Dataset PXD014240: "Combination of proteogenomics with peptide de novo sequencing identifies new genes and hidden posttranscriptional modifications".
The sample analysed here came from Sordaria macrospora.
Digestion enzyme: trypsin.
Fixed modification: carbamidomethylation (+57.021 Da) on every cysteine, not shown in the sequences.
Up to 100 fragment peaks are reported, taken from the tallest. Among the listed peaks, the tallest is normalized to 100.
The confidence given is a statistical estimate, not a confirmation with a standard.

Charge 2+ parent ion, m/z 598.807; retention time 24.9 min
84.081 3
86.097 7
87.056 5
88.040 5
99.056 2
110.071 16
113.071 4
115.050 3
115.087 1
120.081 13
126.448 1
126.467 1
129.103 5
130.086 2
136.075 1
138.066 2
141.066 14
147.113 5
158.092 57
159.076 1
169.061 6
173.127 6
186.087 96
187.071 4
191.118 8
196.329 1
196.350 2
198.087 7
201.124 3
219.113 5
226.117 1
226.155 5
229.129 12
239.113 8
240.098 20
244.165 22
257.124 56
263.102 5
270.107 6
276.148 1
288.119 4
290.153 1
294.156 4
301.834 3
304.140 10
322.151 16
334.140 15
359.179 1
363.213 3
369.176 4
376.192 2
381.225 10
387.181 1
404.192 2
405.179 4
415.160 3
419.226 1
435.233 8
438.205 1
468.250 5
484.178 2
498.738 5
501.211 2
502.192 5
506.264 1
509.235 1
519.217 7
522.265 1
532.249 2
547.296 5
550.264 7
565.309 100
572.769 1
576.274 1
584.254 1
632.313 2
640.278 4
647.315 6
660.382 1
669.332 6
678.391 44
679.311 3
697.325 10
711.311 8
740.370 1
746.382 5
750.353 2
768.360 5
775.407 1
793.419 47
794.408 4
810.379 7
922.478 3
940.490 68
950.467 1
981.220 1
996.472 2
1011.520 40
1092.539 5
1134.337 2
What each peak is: imm(K-NH3) 84.081, imm(L/I) 86.097, a1 87.056, imm(D) 88.040, imm(H) 110.071, imm(F) 120.081, y1-H2O 129.103, y1-NH3 130.086, y1 147.113, a2 158.092, b2-NH3 169.061, b2 186.087, AF-CO internal 191.118, AF internal 219.113, y2-H2O 226.155, a3 229.129, b3-H2O 239.113, b3-NH3 240.098, y2 244.165, b3 257.124, FD internal 263.102, PSH-H2O internal 304.140, PSH internal 322.151, AFD internal 334.140, y3-H2O 363.213, y3 381.225, b4 404.192, AAFD internal 405.179, IPSH internal 435.233, y4 468.250, b5-H2O 501.211, b5-NH3 502.192, y9 2+ 506.264, b5 519.217, y5-H2O 547.296, y5 565.309, y6-H2O 660.382, y6 678.391, y7-H2O 775.407, y7 793.419, y8-H2O 922.478, y8 940.490, y9 1011.520
Potential peptides:
* NAAFDIPSHPK - 0.99
Elemental formula: C54H81N15O16
Explained intensity: 80%
Cleavages seen: 9 of 10
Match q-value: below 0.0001
Protein match: Protein HGH1 homolog (SMACR_00897, A0A8S8ZRK9)
Location: 216-226
Protein's organism: Sordaria macrospora
Order not shown by the fragments: N1-A2